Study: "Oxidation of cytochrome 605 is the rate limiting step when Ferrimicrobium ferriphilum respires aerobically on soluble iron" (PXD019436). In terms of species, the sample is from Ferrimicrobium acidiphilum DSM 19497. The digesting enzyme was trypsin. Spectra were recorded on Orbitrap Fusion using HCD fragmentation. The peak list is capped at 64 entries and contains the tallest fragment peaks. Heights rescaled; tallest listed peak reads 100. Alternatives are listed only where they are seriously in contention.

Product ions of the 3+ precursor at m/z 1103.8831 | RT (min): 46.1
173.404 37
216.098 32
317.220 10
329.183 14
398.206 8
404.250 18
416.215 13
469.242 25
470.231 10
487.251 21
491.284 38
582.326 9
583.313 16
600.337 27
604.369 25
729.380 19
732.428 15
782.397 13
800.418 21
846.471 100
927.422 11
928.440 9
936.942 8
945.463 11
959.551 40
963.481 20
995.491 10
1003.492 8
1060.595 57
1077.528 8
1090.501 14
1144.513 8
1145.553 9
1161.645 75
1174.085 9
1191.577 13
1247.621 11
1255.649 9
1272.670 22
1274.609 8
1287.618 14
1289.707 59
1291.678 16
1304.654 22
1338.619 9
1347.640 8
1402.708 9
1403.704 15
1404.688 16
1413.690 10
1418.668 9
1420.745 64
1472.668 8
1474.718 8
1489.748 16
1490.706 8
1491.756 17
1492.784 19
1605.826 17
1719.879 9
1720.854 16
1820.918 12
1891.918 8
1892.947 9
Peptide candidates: {"TNISAIEAYNNLNATNNAMQTTINQLSSGLK": "99%"}
PTMs: none; Mass error: -1.0 ppm; Intensity explained: 75%; Protein match: Flagellin (hag, A0A0D8FYD3); Protein positions: 7-37; Species: Ferrimicrobium acidiphilum; Measured neutral mass: 3308.627 Da; Order taken from the database: T1-N2, N13-A14, N17-A18, G29-K31
Peak identities: 216.098 b2, 317.220 y3, 329.183 b3, 398.206 b4-18, 404.250 y4, 416.215 b4, 469.242 b5-18, 470.231 b5-17, 487.251 b5, 491.284 y5, 582.326 b6-18, 583.313 b6-17, 600.337 b6, 604.369 y6, 729.380 b7, 732.428 y7, 782.397 b8-18, 800.418 b8, 846.471 y8, 945.463 b9-18, 959.551 y9, 963.481 b9, 1003.492 y19^2+, 1060.595 y10, 1077.528 b10, 1161.645 y11, 1174.085 y22^2+, 1191.577 b11, 1272.670 y12-17, 1287.618 b12-17, 1289.707 y12, 1304.654 b12, 1403.704 y13-17, 1420.745 y13, 1489.748 b14, 1605.826 y15, 1719.879 y16, 1820.918 y17